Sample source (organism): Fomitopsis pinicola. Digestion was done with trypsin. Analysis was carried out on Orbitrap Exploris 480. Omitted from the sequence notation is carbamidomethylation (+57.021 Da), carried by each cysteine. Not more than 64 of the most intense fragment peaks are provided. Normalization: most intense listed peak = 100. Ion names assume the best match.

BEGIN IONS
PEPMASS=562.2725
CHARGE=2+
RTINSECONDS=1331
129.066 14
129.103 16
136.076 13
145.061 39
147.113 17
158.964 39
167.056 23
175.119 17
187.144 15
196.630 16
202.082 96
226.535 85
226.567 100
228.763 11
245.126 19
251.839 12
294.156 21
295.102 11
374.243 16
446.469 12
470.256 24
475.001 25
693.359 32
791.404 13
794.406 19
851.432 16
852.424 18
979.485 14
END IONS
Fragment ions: 147.113 (y(1) +K) | 374.243 (y(3) +VQ) | 693.359 (y(6) +GFD) | 794.406 (y(7) +T) | 851.432 (y(8) +G) | 979.485 (y(10) +GA) | 145.061 (b(2) +SG) | 202.082 (b(3) +G) | 129.103 (y(1)-H2O)
Suggested sequence: SGGAGTGFDVQK
Confidence: very strong
Not ruled out: none in contention
Modifications: none
Elemental formula: C47H74N14O18
Precursor mass error: -0.1 ppm
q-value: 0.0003
Source protein: Developmentally regulated GTP-binding protein (FOMPIDRAFT_1024324, S8E1M0)
Protein positions: 48-59